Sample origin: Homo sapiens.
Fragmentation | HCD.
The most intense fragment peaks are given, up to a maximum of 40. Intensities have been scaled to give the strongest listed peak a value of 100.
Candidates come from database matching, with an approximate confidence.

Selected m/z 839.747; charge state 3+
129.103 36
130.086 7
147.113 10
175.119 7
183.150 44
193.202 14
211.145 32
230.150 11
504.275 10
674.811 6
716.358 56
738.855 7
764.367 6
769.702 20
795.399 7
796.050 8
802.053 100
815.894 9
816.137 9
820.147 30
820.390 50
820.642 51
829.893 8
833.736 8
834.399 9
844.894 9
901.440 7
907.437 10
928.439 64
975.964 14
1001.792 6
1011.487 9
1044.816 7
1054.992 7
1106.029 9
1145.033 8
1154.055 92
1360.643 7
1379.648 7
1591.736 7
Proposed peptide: LPPTSAHGNVAEGETKPDPDVTER
Assignment confidence: 0.90
Formula: C106H169N31O40 | Explained intensity: 63% | Bonds covered: 11 of 23 | Taxon: Homo sapiens | Order taken from the database: P3-T4, G8-E14, T15-K16, P17-D18, P19-D20, V21-E23
Matched peaks:
ion	m/z
y1	175.119
a2	183.150
b2	211.145
int. TK	230.150
y4	504.275
y6	716.358
y22(3+)	769.702
b16(2+)	795.399
y23(3+)	802.053
parent-18(3+)	833.736
b18(2+)	901.440
y17(2+)	907.437
y8	928.439
y18(2+)	975.964
y19(2+)	1011.487
y20(2+)	1054.992
y22-18(2+)	1145.033
y22(2+)	1154.055
b14	1360.643